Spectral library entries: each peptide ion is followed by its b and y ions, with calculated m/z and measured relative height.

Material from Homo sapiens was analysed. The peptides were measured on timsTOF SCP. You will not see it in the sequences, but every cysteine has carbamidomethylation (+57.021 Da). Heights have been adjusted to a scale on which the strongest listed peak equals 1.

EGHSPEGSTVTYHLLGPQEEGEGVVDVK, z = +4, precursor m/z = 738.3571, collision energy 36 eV
- 616.3665  1.000 y6
- 804.8863  0.425 b15++
- 1245.5382  0.393 b12
- 691.8022  0.390 b13++
- 401.7189  0.365 y8++
- 391.1592  0.355 b8++
- 945.9527  0.355 b18++
- 441.6830  0.336 b9++
- 491.2173  0.328 b10++
- 530.7615  0.328 y10++
- 411.1623  0.323 b4
- 1074.9952  0.309 b20++
- 748.3442  0.296 b14++
- 833.3970  0.290 b16++
- 623.2728  0.282 b12++
- 559.3450  0.271 y5
- 643.3171  0.245 y12++
- 671.8279  0.239 y13++
- 637.2576  0.231 b6
- 931.4731  0.226 y9
- 361.2082  0.220 y3
- 694.2791  0.218 b7
- 460.2766  0.196 y4
- 802.4305  0.185 y8
- 745.4091  0.172 y7
- 1382.5972  0.172 b13
- 246.1812  0.169 y2
- 881.9234  0.148 b17++
- 1010.4740  0.137 b19++
- 882.3588  0.134 b9
- 1082.4749  0.124 b11
- 781.3111  0.108 b8
- 1060.5157  0.102 y10
- 981.4272  0.097 b10
- 466.2402  0.024 y9++

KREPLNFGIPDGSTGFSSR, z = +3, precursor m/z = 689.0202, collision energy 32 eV
- 505.7305  1.000 y10++
- 1010.4537  0.828 y10
- 528.3035  0.535 b9++
- 443.2507  0.392 b7++
- 634.3433  0.389 b11++
- 706.3701  0.389 b13++
- 562.2725  0.374 y11++
- 738.4257  0.348 b6
- 662.8541  0.345 b12++
- 471.7614  0.339 b8++
- 942.5156  0.322 b8
- 654.3206  0.316 y6
- 756.8939  0.313 b14++
- 798.3741  0.310 y8
- 511.2987  0.301 b4
- 349.1830  0.272 y3
- 576.8298  0.260 b10++
- 913.4010  0.260 y9
- 741.3526  0.243 y7
- 496.2514  0.240 y4
- 1055.5996  0.237 b9
- 553.2729  0.231 y5
- 624.3828  0.208 b5
- 414.2459  0.126 b3

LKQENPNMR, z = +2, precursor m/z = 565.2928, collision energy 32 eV
- 631.2980  1.000 y5
- 306.1594  0.672 y2
- 499.2875  0.672 b4
- 760.3406  0.667 y6
- 517.2551  0.639 y4
- 242.1863  0.574 b2
- 1016.4942  0.465 y8
- 888.3992  0.454 y7
- 955.4666  0.350 b8
- 613.3304  0.126 b5
- 370.2449  0.049 b3

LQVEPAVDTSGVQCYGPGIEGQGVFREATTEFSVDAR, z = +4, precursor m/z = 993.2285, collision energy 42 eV
- 470.2609  1.000 b4
- 242.1499  0.783 b2
- 341.2183  0.752 b3
- 638.3508  0.752 b6
- 1162.0693  0.736 y22++
- 906.9474  0.698 y16++
- 935.4581  0.698 y17++
- 852.4462  0.651 b8
- 737.4192  0.628 b7
- 547.2834  0.612 y5
- 694.3519  0.558 y6
- 823.3945  0.527 y7
- 1097.5474  0.496 b11
- 567.3137  0.457 b5
- 953.4938  0.442 b9
- 1040.5259  0.434 b10
- 764.8732  0.426 y13++
- 924.4421  0.202 y8
- 1133.5586  0.155 y21++

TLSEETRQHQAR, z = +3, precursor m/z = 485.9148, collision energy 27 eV
- 621.3027  1.000 y10++
- 513.2654  0.340 y8++
- 448.7441  0.329 y7++
- 639.3322  0.290 y5
- 577.7867  0.288 y9++
- 677.8447  0.288 y11++
- 374.2146  0.224 y3
- 215.1390  0.209 b2
- 431.2137  0.193 b4
- 661.3039  0.168 b6
- 511.2736  0.141 y4

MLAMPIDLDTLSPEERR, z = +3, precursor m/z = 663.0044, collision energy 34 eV
- 665.8335  1.000 y11++
- 494.2645  0.975 y8++
- 836.4222  0.855 y14++
- 770.9019  0.799 y13++
- 871.9407  0.717 y15++
- 245.1318  0.654 b2
- 608.3200  0.591 y10++
- 316.1689  0.403 b3

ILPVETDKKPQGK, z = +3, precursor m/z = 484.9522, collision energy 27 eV
- 515.7800  1.000 y9++
- 565.3142  0.641 y10++
- 685.4355  0.591 y6
- 901.5101  0.507 y8
- 613.8406  0.423 y11++
- 557.3406  0.352 y5
- 1030.5527  0.324 y9

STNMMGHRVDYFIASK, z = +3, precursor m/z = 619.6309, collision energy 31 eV
- 777.8814  1.000 y13++
- 712.3612  0.901 y12++
- 418.2660  0.827 y4
- 834.9029  0.810 y14++
- 434.1704  0.744 b4
- 646.7792  0.686 b11++
- 843.4247  0.504 y7
- 565.3344  0.471 y5
- 759.2913  0.372 b7

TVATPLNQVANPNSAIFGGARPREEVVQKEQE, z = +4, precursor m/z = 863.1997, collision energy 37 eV
- 373.2082  1.000 b4
- 272.1605  0.921 b3
- 201.1234  0.369 b2
- 859.4520  0.361 y7
- 405.1616  0.345 y3
- 583.3450  0.322 b6
- 929.9739  0.322 y16++
- 697.3879  0.318 b7
- 1122.5720  0.306 y20++
- 533.2566  0.294 y4
- 1263.6384  0.259 y23++
- 825.4465  0.247 b8
- 924.5149  0.173 b9
- 1109.5950  0.102 b11
- 995.5520  0.047 b10

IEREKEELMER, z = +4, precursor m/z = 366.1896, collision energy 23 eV
- 435.2020  1.000 y3
- 457.7325  0.747 b7++
- 532.2581  0.723 y8++
- 677.3287  0.645 y5
- 514.2745  0.621 b8++
- 806.3713  0.608 y6
- 399.2350  0.500 b3
- 528.2776  0.488 b4
- 548.2861  0.458 y4
- 304.1616  0.380 y2
- 914.4578  0.380 b7
- 656.3726  0.349 b5
- 243.1339  0.319 b2
- 785.4152  0.319 b6

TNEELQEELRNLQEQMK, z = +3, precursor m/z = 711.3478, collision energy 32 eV
- 829.9302  1.000 y13++
- 345.1405  0.899 b3
- 474.1831  0.890 b4
- 773.3881  0.844 y12++
- 894.4515  0.670 y14++
- 958.9727  0.605 y15++
- 890.4400  0.560 y7
- 927.9451  0.083 b15++

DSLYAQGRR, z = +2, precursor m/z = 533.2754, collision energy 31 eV
- 479.2137  1.000 b4
- 750.4006  0.962 y6
- 516.3001  0.876 y4
- 735.3308  0.829 b7
- 316.1503  0.609 b3
- 678.3093  0.600 b6
- 891.4319  0.467 b8
- 587.3372  0.428 y5
- 550.2507  0.238 b5

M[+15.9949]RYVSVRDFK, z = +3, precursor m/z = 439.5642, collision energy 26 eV
- 512.2557  1.000 b8++
- 425.7427  0.749 y7++
- 585.7899  0.515 b9++
- 294.1812  0.434 y2
- 751.4097  0.345 y6
- 664.3777  0.281 y5
- 566.2755  0.226 b4
- 467.2071  0.221 b3
- 653.3076  0.162 b5